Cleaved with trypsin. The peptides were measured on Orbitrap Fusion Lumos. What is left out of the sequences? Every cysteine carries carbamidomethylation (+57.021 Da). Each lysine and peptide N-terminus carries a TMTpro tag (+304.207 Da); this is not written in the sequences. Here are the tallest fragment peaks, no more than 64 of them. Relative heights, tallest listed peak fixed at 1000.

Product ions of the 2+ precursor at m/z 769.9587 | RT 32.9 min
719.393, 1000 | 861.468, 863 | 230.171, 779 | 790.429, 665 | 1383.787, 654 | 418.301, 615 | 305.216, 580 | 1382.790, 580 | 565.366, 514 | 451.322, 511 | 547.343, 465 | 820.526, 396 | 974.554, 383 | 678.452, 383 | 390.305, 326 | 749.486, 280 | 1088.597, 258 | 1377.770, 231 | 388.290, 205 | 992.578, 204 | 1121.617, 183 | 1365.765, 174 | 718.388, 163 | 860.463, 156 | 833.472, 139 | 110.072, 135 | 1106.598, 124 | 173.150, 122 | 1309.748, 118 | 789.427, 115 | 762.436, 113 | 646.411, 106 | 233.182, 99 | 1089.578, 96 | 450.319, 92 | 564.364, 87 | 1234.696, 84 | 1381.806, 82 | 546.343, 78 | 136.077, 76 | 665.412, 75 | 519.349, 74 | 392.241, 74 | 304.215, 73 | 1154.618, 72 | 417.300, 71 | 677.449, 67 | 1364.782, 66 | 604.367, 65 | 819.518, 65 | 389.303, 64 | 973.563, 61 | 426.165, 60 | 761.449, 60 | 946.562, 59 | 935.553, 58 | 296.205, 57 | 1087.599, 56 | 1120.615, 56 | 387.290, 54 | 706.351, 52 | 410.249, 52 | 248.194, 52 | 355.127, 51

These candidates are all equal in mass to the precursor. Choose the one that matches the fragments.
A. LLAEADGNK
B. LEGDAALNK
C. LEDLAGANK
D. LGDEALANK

The answer is LEGDAALNK, option B. In terms of matched b and y ions, the counts are 6 for A, 16 for B, 8 for C and 10 for D.

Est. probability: 0.99
Assigned peaks: 305.216 = tag ion; 390.305 = a(1); 418.301 = b(1); 451.322 = y(1); 519.349 = a(2); 547.343 = b(2); 565.366 = y(2); 604.367 = b(3); 678.452 = y(3); 719.393 = b(4); 749.486 = y(4); 761.449 = parent-NH3^2+; 762.436 = a(5); 790.429 = b(5); 820.526 = y(5); 833.472 = a(6); 861.468 = b(6); 935.553 = y(6); 946.562 = a(7); 974.554 = b(7); 992.578 = y(7); 1088.597 = b(8); 1121.617 = y(8)